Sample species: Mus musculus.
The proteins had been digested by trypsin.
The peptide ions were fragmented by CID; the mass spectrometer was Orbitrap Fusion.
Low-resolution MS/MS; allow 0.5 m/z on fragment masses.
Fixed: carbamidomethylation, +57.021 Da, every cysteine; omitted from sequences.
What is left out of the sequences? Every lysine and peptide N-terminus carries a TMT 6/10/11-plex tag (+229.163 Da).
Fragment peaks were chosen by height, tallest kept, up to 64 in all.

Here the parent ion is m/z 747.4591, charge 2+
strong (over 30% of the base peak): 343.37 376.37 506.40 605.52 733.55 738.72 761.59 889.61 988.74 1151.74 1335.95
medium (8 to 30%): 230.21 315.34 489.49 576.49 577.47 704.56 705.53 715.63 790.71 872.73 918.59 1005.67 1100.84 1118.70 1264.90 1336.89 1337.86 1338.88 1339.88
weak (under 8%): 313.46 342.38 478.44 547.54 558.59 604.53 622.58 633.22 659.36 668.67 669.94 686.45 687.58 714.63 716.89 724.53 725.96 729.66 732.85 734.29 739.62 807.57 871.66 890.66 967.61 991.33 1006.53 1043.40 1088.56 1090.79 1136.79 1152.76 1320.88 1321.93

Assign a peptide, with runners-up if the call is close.
IYVQGQSLK
P(correct): 0.99
Alternatives: -

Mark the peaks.
| m/z | ion |
|---|---|
| 376.37 | y1 |
| 489.49 | y2 |
| 576.49 | y3 |
| 704.56 | y4 |
| 761.59 | y5 |
| 889.61 | y6 |
| 988.74 | y7 |
| 1151.74 | y8 |
| 343.37 | b1 |
| 506.40 | b2 |
| 605.52 | b3 |
| 733.55 | b4 |
| 790.71 | b5 |
| 918.59 | b6 |
| 1005.67 | b7 |
| 1118.70 | b8 |
| 686.45 | y4-H2O |
| 687.58 | y4-NH3 |
| 871.66 | y6-H2O |
| 715.63 | b4-H2O |
| 1100.84 | b8-H2O |
| 315.34 | a1 |
| 478.44 | a2 |
| 1090.79 | a8 |
| 738.72 | parent-H2O(2+) |
| 1006.53 | b7 M+1 |
| 1152.76 | y8 M+1 |

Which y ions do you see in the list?
y1, y2, y3, y4, y5, y6, y7 and y8.

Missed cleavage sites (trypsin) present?
Count: 0.